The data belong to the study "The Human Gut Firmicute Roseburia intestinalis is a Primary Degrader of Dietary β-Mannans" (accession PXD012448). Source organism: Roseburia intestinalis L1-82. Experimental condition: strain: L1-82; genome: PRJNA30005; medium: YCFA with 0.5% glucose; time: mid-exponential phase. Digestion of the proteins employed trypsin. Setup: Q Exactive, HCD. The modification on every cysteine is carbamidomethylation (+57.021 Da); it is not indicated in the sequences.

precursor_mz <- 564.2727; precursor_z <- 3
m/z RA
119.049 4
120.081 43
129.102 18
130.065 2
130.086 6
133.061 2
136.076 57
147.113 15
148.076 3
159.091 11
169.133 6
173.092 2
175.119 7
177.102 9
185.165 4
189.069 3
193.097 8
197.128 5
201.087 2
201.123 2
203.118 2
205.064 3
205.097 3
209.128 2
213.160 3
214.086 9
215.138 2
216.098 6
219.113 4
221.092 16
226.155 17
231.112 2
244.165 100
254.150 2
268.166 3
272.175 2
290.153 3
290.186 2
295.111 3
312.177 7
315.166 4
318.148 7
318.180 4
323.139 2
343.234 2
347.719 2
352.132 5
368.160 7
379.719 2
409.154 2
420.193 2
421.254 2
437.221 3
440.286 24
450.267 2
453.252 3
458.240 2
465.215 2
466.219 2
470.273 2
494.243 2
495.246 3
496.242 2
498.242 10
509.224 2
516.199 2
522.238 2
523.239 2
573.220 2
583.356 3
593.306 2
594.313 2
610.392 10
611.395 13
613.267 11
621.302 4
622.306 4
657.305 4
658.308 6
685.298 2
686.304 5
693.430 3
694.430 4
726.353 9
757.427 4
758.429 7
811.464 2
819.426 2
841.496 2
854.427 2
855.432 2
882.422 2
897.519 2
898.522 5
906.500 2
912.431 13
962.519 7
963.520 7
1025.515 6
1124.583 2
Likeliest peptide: MGYSQVLWLDGEHR
Certainty: firm
Modifications: none
Calculated mass: 1689.7933 Da
Backbone bonds with an ion: 10 of 13
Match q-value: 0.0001
Order not shown by the fragments: M1-G2, S4-Q5, G11-E12
Assigned peaks: imm. Y = 136.076 | imm. W = 159.091 | y(1) = 175.119 | b(2) = 189.069 | y(2) = 312.177 | internal SQV = 315.166 | b(3) = 352.132 | y(4) = 498.242 | y(5) = 613.267 | y(6) = 726.353 | y(7) = 912.431 | y(8) = 1025.515 | y(9) = 1124.583
Further peaks fit a co-eluting peptide: YGFM(+15.99)GIPVPK, 2+, precursor 562.79. Ions: y(1) = 147.113 | b(2) = 221.092 | y(2) = 244.165 | y(3) = 343.234 | b(3) = 368.160 | y(4) = 440.286 | y(6) = 610.392 | b(6) = 685.298 | y(7) = 757.427